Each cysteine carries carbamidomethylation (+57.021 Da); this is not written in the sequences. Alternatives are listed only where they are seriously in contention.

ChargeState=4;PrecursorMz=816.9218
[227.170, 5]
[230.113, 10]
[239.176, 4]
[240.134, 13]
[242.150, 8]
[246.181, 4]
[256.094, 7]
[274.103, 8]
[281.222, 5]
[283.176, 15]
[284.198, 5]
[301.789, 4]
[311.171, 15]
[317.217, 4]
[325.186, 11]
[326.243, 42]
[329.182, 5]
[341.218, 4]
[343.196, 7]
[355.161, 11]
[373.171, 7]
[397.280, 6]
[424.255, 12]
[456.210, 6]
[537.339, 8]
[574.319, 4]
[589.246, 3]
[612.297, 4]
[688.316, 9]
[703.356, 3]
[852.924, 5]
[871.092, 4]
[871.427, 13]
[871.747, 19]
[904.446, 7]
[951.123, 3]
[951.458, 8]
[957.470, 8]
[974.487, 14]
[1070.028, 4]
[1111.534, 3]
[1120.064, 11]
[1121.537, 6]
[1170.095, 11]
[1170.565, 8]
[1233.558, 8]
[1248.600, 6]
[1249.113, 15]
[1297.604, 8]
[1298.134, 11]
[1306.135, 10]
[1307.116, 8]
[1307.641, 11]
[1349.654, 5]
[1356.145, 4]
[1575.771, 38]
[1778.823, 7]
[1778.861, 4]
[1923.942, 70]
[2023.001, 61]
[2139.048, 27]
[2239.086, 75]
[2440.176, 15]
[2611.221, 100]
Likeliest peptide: VILAGTVN(+0.98)GTVTDVGYKPELFDRDEEQAVK (possible, 40%) or none of these (possible, 60%)
Peaks accounted for:
ion	m/z
y23	2611.221
y19	2239.086
y16	1923.942
y17	2023.001
b3	326.243
y13	1575.771
y8	974.487
y23(3+) iso1	871.427
y19(2+)	1120.064
y23(2+)	1306.135
AGT internal	230.113
N(+0.98)GT internal	274.103
y23-17(2+)	1297.604
y8-17	957.470
b6-18	537.339
LAG internal	242.150
N(+0.98)GT-18 internal	256.094
LAGT internal	343.196
GTVN(+0.98) internal	373.171
b4	397.280
y22(2+)	1248.600
y11	1349.654
AGTV internal	329.182
y2	246.181
y23(3+)	871.092
y5	574.319
y3	317.217
y6	703.356
y19-17(2+)	1111.534

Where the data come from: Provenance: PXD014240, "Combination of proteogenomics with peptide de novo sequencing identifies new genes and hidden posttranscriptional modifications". Sample from Sordaria macrospora. Experimental condition: strain: R19027 (wild type); genotype: wild type; genome: PRJNA391581; material: mycelium; time: 7 days; medium: BMM liquid medium; method: trypsin digestion, pH 8. Peptides were generated by digestion with trypsin.